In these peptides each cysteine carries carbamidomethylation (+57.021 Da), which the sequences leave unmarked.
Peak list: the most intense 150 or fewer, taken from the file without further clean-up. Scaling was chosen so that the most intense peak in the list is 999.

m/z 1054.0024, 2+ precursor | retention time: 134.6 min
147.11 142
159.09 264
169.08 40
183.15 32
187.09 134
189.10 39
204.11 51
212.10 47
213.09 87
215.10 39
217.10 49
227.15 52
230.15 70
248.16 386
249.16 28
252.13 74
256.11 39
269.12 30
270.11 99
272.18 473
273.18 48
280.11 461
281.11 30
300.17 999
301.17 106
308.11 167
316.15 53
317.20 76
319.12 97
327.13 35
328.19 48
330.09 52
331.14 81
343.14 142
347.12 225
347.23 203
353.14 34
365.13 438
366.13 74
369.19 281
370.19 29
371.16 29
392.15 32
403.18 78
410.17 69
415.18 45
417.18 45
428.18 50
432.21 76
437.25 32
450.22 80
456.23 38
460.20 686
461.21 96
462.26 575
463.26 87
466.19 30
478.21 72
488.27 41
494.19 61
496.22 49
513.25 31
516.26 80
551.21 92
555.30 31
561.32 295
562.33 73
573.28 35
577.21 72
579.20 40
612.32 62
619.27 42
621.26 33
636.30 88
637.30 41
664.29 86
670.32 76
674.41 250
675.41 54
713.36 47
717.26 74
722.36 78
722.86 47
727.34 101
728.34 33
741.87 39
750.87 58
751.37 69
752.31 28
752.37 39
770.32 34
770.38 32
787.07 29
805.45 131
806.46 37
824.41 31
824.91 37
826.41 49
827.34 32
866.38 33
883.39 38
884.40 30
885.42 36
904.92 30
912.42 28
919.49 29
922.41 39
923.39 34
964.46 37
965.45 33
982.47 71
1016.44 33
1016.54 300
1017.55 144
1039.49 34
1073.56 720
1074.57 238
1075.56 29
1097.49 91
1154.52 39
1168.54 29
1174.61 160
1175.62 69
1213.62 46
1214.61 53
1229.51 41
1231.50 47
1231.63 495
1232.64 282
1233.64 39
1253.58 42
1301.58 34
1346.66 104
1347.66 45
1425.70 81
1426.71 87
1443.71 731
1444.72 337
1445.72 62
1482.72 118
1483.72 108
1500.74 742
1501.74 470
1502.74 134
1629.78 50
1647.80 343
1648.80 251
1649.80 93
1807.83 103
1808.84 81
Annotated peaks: y1 +K (147.11); y2 +T (248.16); y3 +V (347.23); y4 +D (462.26); y5 +V (561.32); y6 +L (674.41); y7 +M (805.45); y8 +N (919.49); y9 +P (1016.54); y10 +G (1073.56); y11 +T (1174.61); y12 +G (1231.63); y13 +D (1346.66); y14 +P (1443.71); y14²⁺ (722.36); y15 +G (1500.74); y15²⁺ (750.87); y16 +F (1647.80); y16²⁺ (824.41); y17 +C (1807.83); b2 +IW (300.17); b3 +C (460.20); b5 +FG (664.29); y2-H2O (230.15); y12-H2O (1213.62); y12-NH3 (1214.61); y14-H2O (1425.70); y14-H2O²⁺ (713.36); y15-H2O (1482.72); y15-H2O²⁺ (741.87); a2 (272.18); a3 (432.21); a5 (636.30); PN internal (212.10); PD internal (213.09); VD internal (215.10); GPN internal (269.12); GPD internal (270.11); CF-CO internal (280.11); CF internal (308.11); DVT internal (316.15); WC-CO internal (319.12); GPDG internal (327.13); LVD internal (328.19); PNM internal (343.14); WC internal (347.12); CFG internal (365.13); PDGT internal (371.16); FGPD internal (417.18); PDGTG internal (428.18); PNML internal (456.23); WCF internal (494.19); WCFG internal (551.21); PNMLV internal (555.30); PNMLVD internal (670.32); imm. W (159.09); y2 13C (249.16); a2 13C (273.18); CF-CO internal 13C (281.11); b2 13C (301.17); CFG internal 13C (366.13); b3 13C (461.21); y4 13C (463.26); y5 13C (562.33); a5 13C (637.30); y6 13C (675.41); y14²⁺ 13C (722.86); y15²⁺ 13C (751.37); y16²⁺ 13C (824.91); y9 13C (1017.55); y10 13C (1074.57); y11 13C (1175.62); y12 13C (1232.64); y12 13C2 (1233.64); y13 13C (1347.66); y14-H2O 13C (1426.71); y14 13C (1444.72); y14 13C2 (1445.72); y15-H2O 13C (1483.72); y15 13C (1501.74); y15 13C2 (1502.74); y16 13C (1648.80); y16 13C2 (1649.80); y17 13C (1808.84)
Assignment: IWCFGPDGTGPNMLVDVTK (very high, 99%)
Calculated mass: 2105.9914 Da; Error: -0.6 ppm; Share of listed intensity explained: 81%; Bond coverage: 17 of 18; From protein: Elongation factor 2 (LOC127349691, A0A8C4GKB0); Observed mass: 2105.990 Da; Order not fixed by the main ion series: I1-W2

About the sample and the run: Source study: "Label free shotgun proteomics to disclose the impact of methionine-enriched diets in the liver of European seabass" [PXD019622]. The material is from Dicentrarchus labrax. Sample details: material: liver; time: 85 days of feeding. Proteins were proteolysed with trypsin. Note that the instrument was Q Exactive.